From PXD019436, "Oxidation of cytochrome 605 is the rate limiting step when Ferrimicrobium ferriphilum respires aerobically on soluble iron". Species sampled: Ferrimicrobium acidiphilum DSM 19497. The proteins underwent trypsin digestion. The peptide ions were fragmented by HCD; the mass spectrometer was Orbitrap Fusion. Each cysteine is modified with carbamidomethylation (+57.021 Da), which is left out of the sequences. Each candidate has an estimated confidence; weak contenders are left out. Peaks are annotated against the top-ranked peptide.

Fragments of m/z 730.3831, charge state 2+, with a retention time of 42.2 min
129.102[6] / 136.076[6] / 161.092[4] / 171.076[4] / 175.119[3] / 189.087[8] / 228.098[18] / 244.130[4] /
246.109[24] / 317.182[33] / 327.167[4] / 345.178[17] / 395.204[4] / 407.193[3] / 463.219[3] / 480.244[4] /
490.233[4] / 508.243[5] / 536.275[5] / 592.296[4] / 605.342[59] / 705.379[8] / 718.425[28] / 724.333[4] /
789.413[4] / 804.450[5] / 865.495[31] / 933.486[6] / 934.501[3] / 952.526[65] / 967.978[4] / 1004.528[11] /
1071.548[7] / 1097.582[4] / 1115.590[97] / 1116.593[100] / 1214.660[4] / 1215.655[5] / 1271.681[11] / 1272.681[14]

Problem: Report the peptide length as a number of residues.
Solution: Length: 13 residues.

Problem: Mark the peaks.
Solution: y_1 +R at 175.119 | y_3 +GY at 395.204 | y_5 +PL at 605.342 | y_6 +L at 718.425 | y_7 +F at 865.495 | y_8 +S at 952.526 | y_9 +Y at 1115.590 | y_10 +V at 1214.660 | y_11 +G at 1271.681 | b_2 +TS at 189.087 | b_3 +G at 246.109 | b_4 +V at 345.178 | b_5 +Y at 508.243 | y_9-H2O at 1097.582 | b_2-H2O at 171.076 | b_3-H2O at 228.098 | b_4-H2O at 327.167 | b_5-H2O at 490.233 | b_7-H2O at 724.333 | a_2 at 161.092 | a_4 at 317.182 | a_5 at 480.244 | int(SGV) at 244.130 | int(SGVY) at 407.193 | immonium Y at 136.076 | y_9 M+1 at 1116.593 | y_10 M+1 at 1215.655 | y_11 M+1 at 1272.681

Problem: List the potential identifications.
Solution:
1. TSGVYSFLPLGYR - 99%

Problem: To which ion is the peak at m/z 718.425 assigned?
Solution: For m/z 718.425, the assignment is y_6: the last 6 residues (LPLGYR), charge 1+.